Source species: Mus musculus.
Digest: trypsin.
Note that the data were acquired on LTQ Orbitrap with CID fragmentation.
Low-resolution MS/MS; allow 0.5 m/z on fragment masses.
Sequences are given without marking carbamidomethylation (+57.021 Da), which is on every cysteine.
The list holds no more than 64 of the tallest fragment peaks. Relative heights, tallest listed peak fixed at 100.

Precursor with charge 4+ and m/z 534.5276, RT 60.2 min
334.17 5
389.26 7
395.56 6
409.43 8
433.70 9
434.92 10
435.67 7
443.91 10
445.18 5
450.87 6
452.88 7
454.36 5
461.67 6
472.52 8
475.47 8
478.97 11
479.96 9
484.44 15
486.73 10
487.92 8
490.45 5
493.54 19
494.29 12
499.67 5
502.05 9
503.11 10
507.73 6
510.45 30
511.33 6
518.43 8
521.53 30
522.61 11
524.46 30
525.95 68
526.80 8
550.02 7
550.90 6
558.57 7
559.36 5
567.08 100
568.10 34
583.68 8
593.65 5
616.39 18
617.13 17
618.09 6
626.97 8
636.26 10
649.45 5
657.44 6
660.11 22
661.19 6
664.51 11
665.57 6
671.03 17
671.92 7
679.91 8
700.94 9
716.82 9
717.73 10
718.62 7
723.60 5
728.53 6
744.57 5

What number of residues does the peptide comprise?
The peptide has 20 residues.

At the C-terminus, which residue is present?
K = lysine.

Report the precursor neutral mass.
2134.081 Da, where the mass equals 4 times (m/z − 1.00728).

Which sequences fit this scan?
SSHCGSSNSVLLELPIGLHK
Estimated confidence: high

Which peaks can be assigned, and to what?
y9++ (510.45); y10++ (567.08); b6+ or y11++ (616.39); y12++ (660.11); y6+ (664.51); y6+ isotope (665.57); b13-H2O++ (671.03); b13++ (679.91)

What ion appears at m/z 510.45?
m/z 510.45 is y9++: the last 9 residues (LELPIGLHK), charge 2+.